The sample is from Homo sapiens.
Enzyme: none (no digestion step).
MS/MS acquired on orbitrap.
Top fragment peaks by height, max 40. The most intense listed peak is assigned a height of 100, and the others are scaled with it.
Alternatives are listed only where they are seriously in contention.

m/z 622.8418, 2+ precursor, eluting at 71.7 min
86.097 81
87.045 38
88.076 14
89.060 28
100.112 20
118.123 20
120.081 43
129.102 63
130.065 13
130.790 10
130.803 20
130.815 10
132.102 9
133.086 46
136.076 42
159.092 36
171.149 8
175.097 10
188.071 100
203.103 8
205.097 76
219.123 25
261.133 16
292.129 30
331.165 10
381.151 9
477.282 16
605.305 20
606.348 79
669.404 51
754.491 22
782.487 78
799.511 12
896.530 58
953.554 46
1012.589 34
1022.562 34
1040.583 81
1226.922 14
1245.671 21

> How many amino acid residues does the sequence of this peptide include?
11 residues long.

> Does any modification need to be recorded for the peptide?
No, none to report.

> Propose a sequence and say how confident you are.
VVRNSLLNGSW
Match probability: 0.99

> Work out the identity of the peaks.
{"b10+": 1040.583, "imm(L/I)": 86.097, "b7+": 782.487, "y1+": 205.097, "b8+": 896.530, "b6+": 669.404, "b9+": 953.554, "imm(W)": 159.092, "a10+": 1012.589, "y2+": 292.129, "a7+": 754.491, "b9++": 477.282, "a2+": 171.149}

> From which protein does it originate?
Galectin-4 (LGALS4, P56470), residues 246 to 256.

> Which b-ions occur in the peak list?
b6, b7, b8, b9 and b10.

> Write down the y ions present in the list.
y1 and y2.